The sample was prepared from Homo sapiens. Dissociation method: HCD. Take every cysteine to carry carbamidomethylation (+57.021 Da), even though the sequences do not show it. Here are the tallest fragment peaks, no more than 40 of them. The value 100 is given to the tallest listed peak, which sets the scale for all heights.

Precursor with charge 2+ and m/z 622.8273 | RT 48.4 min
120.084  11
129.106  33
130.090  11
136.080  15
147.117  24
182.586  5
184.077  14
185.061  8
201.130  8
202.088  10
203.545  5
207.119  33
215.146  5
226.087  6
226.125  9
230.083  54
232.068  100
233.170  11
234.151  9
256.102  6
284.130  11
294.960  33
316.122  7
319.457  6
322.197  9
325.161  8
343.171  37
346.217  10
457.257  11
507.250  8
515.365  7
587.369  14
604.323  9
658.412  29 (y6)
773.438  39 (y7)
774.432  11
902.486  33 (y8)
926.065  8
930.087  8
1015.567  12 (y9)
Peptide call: (carb)-EGLEDALQKAK 90%
Mods: carbamylation on the N-terminus; Theoretical neutral mass: 1243.6408 Da; Intensity explained: 16%; Precursor neutral mass: 1243.640 Da; Order not fixed by the main ion series: E1-G2, A6-K11